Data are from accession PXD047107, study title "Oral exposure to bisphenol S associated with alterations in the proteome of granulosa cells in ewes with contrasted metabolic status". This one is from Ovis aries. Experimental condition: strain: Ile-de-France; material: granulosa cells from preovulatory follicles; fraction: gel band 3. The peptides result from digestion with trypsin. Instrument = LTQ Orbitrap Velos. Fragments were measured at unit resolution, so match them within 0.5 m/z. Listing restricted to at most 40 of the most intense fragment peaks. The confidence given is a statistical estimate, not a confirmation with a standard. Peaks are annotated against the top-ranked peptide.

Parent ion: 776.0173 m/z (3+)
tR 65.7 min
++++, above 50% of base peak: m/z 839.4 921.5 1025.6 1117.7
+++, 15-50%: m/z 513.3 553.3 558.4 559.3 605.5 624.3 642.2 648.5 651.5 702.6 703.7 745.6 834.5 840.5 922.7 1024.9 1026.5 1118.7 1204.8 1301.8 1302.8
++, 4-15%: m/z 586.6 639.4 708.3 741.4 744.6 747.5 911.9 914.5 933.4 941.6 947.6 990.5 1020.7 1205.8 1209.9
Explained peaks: 648.5 -> y5, 834.5 -> y6, 921.5 -> y7, 1020.7 -> y8, 1117.7 -> y9, 559.3 -> y9(2+), 1204.8 -> y10, 1301.8 -> y11, 651.5 -> y11(2+), 744.6 -> y12(2+), 933.4 -> y15(2+), 624.3 -> b5, 839.4 -> b7, 1025.6 -> b8, 513.3 -> b8(2+), 605.5 -> b10(2+), 703.7 -> b12(2+), 840.5 -> b7+i, 922.7 -> y7+i, 1118.7 -> y9+i, 1205.8 -> y10+i, 1302.8 -> y11+i
Candidate sequences:
* HHEGYTNWPSPVSWNWNSK	99%
Precursor error: -2.2 ppm | Intensity explained: 71% | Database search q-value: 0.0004 | From protein: Alpha-L-fucosidase 1 (FUCA1, A0AC11BM53) | Position in protein: 142-160 | Taxon: Ovis aries | Neutral mass: 2325.030 Da | Order taken from the database: H1-G4, T6-N7, N15-K19